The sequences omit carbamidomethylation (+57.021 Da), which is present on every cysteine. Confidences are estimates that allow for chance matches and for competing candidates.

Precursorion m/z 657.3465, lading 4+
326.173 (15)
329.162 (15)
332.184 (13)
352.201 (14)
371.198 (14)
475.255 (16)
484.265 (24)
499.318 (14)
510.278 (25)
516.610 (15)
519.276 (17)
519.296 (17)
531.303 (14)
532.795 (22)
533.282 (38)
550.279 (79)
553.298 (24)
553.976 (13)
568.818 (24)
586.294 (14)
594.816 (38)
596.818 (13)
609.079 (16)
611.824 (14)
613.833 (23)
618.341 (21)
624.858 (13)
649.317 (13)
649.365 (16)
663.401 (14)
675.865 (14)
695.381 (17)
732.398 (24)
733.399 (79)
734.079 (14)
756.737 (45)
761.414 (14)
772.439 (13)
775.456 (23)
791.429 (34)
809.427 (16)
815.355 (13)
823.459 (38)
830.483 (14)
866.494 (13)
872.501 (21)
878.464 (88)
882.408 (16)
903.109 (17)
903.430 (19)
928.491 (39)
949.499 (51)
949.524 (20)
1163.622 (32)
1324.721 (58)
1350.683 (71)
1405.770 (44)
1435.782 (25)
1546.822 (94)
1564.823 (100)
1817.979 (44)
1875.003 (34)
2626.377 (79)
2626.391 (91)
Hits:
1. ASSLAARPSSHVGEITIASGALSCKR, 90%
Mass error: -3.3 ppm
Intensity explained: 51%
Backbone bonds with an ion: 13 of 25
Neutral mass: 2625.357 Da
Order not shown by the fragments: A1-S2, S3-L4, A5-S10, V12-G13, G20-A21, S23-R26
Fragment assignments: 550.279 -> y4 | 332.184 -> y5(2+) | 791.429 -> y7 | 878.464 -> y8 | 949.499 -> y9 | 475.255 -> y9(2+) | 1163.622 -> y11 | 1405.770 -> y13 | 756.737 -> y22(3+) | 823.459 -> y24(3+) | 928.491 -> b10 | 533.282 -> b11(2+) | 1350.683 -> b14 | 732.398 -> b15(2+) | 1564.823 -> b16 | 772.439 -> y15-18(2+) | 1546.822 -> b16-18 | 1817.979 -> b19-18 | 1875.003 -> b20-18 | 2626.391 -> precursor

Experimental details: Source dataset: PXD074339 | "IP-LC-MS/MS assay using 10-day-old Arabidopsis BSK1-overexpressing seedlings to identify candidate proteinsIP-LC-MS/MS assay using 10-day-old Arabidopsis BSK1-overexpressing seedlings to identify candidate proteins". The sample derives from Arabidopsis thaliana. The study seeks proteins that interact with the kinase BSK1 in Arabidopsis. The sample: material: seedlings; time: 10 days; extract: anti-GFP immunoprecipitation. Protein digestion was performed with trypsin. Fragmentation by CID; spectra measured on timsTOF Pro.